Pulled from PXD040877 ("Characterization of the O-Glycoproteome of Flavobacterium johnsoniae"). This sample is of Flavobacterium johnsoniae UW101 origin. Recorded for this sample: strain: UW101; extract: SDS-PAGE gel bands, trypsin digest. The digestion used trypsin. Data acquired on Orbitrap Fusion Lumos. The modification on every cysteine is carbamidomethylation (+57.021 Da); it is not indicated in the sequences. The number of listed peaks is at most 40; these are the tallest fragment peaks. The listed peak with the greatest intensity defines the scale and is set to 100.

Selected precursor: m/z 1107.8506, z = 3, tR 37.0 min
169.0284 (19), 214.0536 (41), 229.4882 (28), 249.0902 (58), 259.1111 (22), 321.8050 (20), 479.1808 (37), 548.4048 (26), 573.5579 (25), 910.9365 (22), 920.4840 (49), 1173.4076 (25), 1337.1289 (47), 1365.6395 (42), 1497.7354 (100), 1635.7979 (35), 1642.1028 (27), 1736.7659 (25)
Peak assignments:
- y9, 920.4840
- y13, 1497.7354
- y16²⁺ +GEH, 910.9365
- y24²⁺, 1337.1289
- y25²⁺ +G, 1365.6395
- b2 +TM[+15.9949], 249.0902
- b4 +TE, 479.1808
Putative IDs:
  TM[+15.9949]TEIGPGATIYSYGEHPYVW[+31.9898]NGTASTLTR: 0.35